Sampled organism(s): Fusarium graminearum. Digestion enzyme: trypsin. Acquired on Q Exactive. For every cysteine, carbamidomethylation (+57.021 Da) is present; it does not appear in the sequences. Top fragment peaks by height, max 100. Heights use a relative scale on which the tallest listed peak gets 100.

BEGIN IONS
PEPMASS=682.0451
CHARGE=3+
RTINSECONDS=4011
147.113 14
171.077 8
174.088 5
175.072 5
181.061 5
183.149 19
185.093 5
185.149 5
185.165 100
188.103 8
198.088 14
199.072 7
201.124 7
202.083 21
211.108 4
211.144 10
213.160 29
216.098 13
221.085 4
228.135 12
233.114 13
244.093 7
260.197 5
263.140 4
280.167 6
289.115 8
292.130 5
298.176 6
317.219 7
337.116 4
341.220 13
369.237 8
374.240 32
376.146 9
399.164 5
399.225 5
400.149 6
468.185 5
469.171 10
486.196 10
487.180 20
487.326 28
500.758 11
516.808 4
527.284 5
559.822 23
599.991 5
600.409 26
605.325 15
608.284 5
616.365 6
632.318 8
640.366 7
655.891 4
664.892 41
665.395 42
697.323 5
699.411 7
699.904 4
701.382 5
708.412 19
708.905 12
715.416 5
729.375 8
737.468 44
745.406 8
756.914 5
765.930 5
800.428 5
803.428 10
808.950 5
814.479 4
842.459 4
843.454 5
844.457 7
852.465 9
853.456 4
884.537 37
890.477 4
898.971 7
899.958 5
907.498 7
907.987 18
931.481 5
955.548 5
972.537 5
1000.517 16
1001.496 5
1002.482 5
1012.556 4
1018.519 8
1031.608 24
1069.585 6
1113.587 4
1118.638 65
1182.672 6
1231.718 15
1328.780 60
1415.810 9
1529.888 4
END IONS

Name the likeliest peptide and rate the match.
LVQSSNSPISFFHLLGGLK
Certainty: high, 99%

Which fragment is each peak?
147.11 is y1 | 260.20 is y2 | 317.22 is y3 | 374.24 is y4 | 487.33 is y5 | 600.41 is y6 | 737.47 is y7 | 369.24 is y7(2+) | 884.54 is y8 | 1031.61 is y9 | 1118.64 is y10 | 559.82 is y10(2+) | 1231.72 is y11 | 616.37 is y11(2+) | 1328.78 is y12 | 664.89 is y12(2+) | 1415.81 is y13 | 708.41 is y13(2+) | 808.95 is y15(2+) | 852.47 is y16(2+) | 213.16 is b2 | 341.22 is b3 | 655.89 is y12-H2O(2+) | 756.91 is y14-NH3(2+) | 800.43 is y15-NH3(2+) | 843.45 is y16-H2O(2+) | 185.17 is a2 | 174.09 is internal SN-CO | 175.07 is internal SS | 183.15 is internal PI-CO | 185.09 is internal SP | 188.10 is internal QS-CO | 198.09 is internal QS-H2O | 201.12 is internal IS | 202.08 is internal SN | 211.14 is internal PI | 216.10 is internal QS | 228.14 is internal VQ | 280.17 is internal SPI-H2O | 289.12 is internal SSN | 298.18 is internal SPI | 376.15 is internal SSNS | 729.38 is internal PISFFH | 665.40 is y12(2+) iso1